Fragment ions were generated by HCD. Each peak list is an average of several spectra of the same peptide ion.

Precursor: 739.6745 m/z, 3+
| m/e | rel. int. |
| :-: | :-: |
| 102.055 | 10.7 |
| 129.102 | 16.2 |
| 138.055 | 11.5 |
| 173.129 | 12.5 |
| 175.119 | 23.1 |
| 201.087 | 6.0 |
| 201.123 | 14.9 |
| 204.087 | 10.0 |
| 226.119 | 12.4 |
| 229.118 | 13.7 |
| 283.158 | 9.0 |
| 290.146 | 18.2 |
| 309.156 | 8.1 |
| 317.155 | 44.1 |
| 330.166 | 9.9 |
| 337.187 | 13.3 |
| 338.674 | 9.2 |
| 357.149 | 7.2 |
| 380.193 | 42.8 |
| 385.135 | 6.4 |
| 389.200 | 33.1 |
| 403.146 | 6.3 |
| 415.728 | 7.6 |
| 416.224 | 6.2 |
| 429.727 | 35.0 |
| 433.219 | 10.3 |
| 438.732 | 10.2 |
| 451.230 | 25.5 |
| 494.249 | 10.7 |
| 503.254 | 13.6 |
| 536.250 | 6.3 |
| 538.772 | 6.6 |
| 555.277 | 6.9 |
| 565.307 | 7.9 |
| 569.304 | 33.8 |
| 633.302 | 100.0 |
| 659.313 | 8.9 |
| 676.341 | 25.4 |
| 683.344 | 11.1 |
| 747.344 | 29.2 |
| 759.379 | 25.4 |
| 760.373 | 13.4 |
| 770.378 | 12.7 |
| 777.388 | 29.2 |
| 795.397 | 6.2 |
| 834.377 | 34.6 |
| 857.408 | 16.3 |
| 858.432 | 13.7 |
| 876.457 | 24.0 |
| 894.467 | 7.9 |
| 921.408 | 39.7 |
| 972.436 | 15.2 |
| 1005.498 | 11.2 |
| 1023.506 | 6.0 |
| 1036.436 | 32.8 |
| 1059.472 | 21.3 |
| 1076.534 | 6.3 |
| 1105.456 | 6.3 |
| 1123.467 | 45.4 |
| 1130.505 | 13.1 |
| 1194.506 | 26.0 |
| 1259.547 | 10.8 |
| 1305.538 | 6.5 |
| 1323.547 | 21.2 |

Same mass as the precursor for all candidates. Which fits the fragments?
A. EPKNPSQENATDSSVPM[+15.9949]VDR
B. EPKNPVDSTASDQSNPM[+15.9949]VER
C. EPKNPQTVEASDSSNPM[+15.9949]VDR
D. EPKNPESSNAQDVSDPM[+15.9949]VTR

Option C: EPKNPQTVEASDSSNPM[+15.9949]VDR. Matched b and y fragment ions: 6 for A, 2 for B, 15 for C and 1 for D.

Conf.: 99%
Fragment annotation:
633.302 y5
1123.467 y10
317.155 y5^2
921.408 y8
834.377 y7
569.304 y5-CH4SO
1036.436 y9
747.344 y6
777.388 b7-H2O
1194.506 y11
451.230 b4-H2O
676.341 b6-H2O
876.457 b8-H2O
175.119 y1
1059.472 y10-CH4SO
1323.547 y12
290.146 y2
857.408 y8-CH4SO
972.436 y9-CH4SO
201.123 int(TV)
229.118 int(VE)
503.254 b9-H2O^2
337.187 b3-H2O
1130.505 y11-CH4SO
770.378 y7-CH4SO
173.129 int(TV-CO)
226.119 b4-H2O^2
1005.498 b9-H2O
683.344 y6-CH4SO
1259.547 y12-CH4SO
102.055 a1
438.732 b8-H2O^2
330.166 int(TVE)
338.674 b6-H2O^2
894.467 b8
565.307 int(PKNPQ)
555.277 int(PQTVE)
538.772 b10-H2O^2
1305.538 y12-H2O
536.250 y4
1076.534 b10-H2O
1105.456 y10-H2O
403.146 int(EASD)
795.397 b7
201.087 int(EA)
1023.506 b9